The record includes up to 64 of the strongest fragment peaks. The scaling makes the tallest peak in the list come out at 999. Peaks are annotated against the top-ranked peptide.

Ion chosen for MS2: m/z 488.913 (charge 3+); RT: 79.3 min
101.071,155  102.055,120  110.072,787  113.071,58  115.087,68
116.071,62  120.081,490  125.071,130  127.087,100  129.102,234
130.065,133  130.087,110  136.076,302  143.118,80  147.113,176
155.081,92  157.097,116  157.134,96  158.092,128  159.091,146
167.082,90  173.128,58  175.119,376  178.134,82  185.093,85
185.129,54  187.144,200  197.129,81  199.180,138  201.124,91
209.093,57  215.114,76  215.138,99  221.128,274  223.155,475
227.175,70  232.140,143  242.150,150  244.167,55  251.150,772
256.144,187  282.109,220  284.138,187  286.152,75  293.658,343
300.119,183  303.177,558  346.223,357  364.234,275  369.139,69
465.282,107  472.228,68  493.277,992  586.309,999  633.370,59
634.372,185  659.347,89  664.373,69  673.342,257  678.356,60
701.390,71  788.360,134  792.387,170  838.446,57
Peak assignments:
- 102.055: imm(E)
- 110.072: imm(H)
- 157.097: internal-PS-CO
- 158.092: y1-NH3
- 159.091: imm(W)
- 167.082: internal-PS-H2O
- 175.119: y1
- 185.093: internal-PS
- 199.180: internal-LL-CO
- 215.114: y2-NH3
- 223.155: a2
- 227.175: internal-LL
- 232.140: y2
- 251.150: b2
- 256.144: internal-PW-CO
- 282.109: internal-PSD-H2O
- 284.138: internal-PW
- 286.152: y3-NH3
- 293.658: y5 2+
- 300.119: internal-PSD
- 303.177: y3
- 346.223: b3-H2O
- 364.234: b3
- 465.282: a4
- 472.228: y4-NH3
- 493.277: b4
- 586.309: y5
- 659.347: b6-H2O
- 673.342: y6
- 792.387: b7
First choice: HLLEPSDSPWAGR
P(correct): 99%
Calculated mass: 1463.7157 Da
Explained intensity: 67%
Backbone bonds with an ion: 8 of 12
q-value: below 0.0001
Source protein: NAD-dependent epimerase/dehydratase domain-containing protein (GLYMA_12G084100, A0A0R0H2Q4)
Species: Glycine max
Precursor neutral mass: 1463.717 Da

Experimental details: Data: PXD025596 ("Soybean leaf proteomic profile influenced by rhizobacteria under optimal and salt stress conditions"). The sample was prepared from Glycine max. Experimental condition: material: leaf; setting: growth chamber, vermiculite; time: 28 days after planting. Protease used: trypsin. Spectrometer: Q Exactive HF.